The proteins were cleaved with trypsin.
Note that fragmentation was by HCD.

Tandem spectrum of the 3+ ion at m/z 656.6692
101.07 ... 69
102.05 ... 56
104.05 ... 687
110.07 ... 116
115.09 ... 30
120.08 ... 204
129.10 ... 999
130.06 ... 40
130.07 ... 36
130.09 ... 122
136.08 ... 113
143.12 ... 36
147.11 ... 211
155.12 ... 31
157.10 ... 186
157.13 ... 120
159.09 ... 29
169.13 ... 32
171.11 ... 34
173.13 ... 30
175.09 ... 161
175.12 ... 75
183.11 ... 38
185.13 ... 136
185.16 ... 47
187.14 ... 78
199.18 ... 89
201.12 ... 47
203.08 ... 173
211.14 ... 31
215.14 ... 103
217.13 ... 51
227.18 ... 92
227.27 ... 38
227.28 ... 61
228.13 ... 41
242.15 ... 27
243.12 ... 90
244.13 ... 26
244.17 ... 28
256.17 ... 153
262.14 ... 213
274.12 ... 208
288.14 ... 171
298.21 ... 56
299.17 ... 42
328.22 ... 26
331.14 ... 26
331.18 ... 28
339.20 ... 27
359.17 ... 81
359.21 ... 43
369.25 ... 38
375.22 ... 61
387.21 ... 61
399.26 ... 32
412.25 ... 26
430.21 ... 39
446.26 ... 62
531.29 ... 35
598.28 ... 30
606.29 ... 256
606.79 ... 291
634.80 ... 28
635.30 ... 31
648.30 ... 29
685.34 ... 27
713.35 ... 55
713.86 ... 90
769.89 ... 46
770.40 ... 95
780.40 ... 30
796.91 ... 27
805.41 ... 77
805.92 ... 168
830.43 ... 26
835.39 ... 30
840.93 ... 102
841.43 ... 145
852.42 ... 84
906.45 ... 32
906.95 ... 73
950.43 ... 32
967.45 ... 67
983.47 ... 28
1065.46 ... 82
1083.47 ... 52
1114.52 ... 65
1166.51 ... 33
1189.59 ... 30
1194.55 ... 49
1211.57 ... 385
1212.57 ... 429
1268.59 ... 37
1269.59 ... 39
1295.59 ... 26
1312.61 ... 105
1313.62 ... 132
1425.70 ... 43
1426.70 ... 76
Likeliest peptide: GVMAALLTPFDQQQALDK and a sodium ion in place of a proton (+21.982 Da), position not fixed by the fragments (confidence 90%)
Observed mass: 1966.986 Da
Assignments:
y1: 147.11
y2: 262.14
y3: 375.22
y4: 446.26
y7: 830.43
y8: 967.45
y9: 1114.52
y10: 1211.57
y10++: 606.29
y11: 1312.61
y12: 1425.70
y12++: 713.35
y13++: 769.89
y14++: 805.41
y15++: 840.93
y16++: 906.45
b2: 157.10
b3: 288.14
b4: 359.17
b5: 430.21
y1-NH3: 130.09
y2-H2O: 244.13
y11-NH3: 1295.59
y11-NH3++: 648.30
a2: 129.10
a4: 331.18
int(AL-CO): 157.13
int(MA-CO): 175.09
int(AL): 185.13
int(LT-CO): 187.14
int(LL-CO): 199.18
int(MA): 203.08
int(LT): 215.14
int(LL): 227.18
int(AAL): 256.17
int(MAA): 274.12
int(ALL): 298.21
int(LLT): 328.22
int(AALL): 369.25
int(MAAL): 387.21
int(ALLT): 399.26
imm(Q): 101.07
imm(M): 104.05
imm(F): 120.08
y10++ 13C: 606.79
y12++ 13C: 713.86
y15++ 13C: 841.43
y10 13C: 1212.57
y11 13C: 1313.62